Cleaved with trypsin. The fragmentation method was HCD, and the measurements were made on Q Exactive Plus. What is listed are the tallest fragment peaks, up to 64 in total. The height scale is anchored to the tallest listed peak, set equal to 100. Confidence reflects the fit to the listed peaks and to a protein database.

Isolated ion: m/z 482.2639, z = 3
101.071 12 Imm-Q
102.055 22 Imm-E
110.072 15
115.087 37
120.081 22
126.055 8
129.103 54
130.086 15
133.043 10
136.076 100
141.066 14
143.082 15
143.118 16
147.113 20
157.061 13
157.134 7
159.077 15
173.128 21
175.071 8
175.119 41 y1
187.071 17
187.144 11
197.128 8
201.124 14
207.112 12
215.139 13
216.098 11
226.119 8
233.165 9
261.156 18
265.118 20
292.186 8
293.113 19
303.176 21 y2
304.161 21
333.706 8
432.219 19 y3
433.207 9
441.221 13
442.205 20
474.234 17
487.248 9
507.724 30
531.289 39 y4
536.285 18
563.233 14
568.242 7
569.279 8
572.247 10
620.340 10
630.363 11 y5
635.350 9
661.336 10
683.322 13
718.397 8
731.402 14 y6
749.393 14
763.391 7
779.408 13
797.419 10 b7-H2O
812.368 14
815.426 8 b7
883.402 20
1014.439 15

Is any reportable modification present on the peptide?
No.

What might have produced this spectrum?
KIQNTETVVEQR
Confidence: confident

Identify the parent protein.
Chaperone protein dnaJ (GL50803_009751, A8BE60, Giardia intestinalis), residues 7 to 18.